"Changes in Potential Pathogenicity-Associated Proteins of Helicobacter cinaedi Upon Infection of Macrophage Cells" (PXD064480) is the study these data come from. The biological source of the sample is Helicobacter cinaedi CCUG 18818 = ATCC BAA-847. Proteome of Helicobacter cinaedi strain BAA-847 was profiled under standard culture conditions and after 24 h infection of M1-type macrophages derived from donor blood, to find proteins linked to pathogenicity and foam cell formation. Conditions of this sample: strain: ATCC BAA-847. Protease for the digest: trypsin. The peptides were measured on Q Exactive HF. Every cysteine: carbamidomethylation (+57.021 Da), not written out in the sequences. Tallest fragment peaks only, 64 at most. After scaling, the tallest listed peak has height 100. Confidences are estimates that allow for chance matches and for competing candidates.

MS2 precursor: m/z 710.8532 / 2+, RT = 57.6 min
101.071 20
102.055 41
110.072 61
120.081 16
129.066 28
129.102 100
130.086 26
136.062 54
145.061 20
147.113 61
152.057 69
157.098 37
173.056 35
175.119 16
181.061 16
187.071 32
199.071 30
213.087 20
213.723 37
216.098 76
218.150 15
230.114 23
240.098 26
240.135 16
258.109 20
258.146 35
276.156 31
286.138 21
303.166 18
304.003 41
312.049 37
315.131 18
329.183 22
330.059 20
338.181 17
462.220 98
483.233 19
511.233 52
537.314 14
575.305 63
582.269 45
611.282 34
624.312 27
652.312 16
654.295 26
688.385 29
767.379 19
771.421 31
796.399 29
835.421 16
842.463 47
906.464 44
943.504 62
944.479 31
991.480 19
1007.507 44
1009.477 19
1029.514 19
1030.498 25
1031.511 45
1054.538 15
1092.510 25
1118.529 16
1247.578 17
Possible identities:
1. VGEQTAM[+15.9949]IIGEEK | near certain
Modifications: oxidation on M7 | Formula: C59H101N15O23S | Calculated monoisotopic mass: 1419.6915 Da | Mass error: +0.2 ppm | Intensity explained: 42% | Cleavages seen: 10 of 12 | From protein: Acetyl-coenzyme A carboxylase carboxyl transferase subunit alpha (accA, A0AAI8MML1) | Residues: 98-110 | Neutral mass: 1419.692 Da | Order not fixed by the main ion series: V1-G2, G10-E11
Labelled peaks: 101.07 immonium Q; 102.06 immonium E; 129.10 a2; 130.09 y1-NH3; 147.11 y1; 157.10 b2; 258.15 a3; 276.16 y2; 286.14 b3; 315.13 internal-GEQ; 462.22 y4; 575.31 y5; 652.31 y12-H2O²⁺; 688.39 y6; 771.42 y7-CH4SO; 835.42 y7; 842.46 y8-CH4SO; 906.46 y8; 943.50 y9-CH4SO; 1007.51 y9; 1118.53 y10-NH3; 1247.58 y11-NH3